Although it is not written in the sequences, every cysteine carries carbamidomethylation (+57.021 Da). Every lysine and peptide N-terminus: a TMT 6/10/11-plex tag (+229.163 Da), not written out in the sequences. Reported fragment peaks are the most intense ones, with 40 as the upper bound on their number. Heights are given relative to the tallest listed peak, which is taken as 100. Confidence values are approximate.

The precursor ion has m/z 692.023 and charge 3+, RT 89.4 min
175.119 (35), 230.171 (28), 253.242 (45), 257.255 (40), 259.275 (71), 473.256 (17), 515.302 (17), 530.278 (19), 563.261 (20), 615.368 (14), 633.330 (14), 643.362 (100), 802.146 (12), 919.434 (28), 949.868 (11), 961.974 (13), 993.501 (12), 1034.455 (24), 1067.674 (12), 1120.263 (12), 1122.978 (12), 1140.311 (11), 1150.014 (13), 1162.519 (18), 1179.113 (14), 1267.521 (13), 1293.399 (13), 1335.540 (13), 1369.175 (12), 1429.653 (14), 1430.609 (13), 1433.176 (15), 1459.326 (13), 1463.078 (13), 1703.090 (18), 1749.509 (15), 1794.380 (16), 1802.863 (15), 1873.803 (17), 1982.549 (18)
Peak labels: 643.362 is b_4 | 175.119 is y_1 | 230.171 is whole tag | 919.434 is y_7 | 1034.455 is y_8 | 563.261 is y_4 | 530.278 is b_3 | 1162.519 is y_9 | 473.256 is b_2 | 615.368 is a_4
Potential peptides:
1. QDGLLRQDQVEVCER | 0.99
Modifications: only the fixed ones
Molecular formula: C82[13C]4H145N26[15N]O30S
Intensity explained: 37%
Bond coverage: 8 of 14
Protein match: Echinoderm microtubule-associated protein-like 1/2 (MGAL_10B062815, A0A8B6GYV7)
Precursor neutral mass: 2073.047 Da

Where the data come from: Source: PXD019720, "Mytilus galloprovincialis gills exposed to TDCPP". Material from Mytilus galloprovincialis was analysed. The sample: run type: fraction series; material: gills; mixed conditions: control, solvent control (acetone) and TDCPP 10 µg/L at 7 and 28 days; extract: high pH reversed-phase peptide fraction; fraction: fraction 1. Proteins were subjected to digestion with trypsin. Instrument used: LTQ Orbitrap Elite.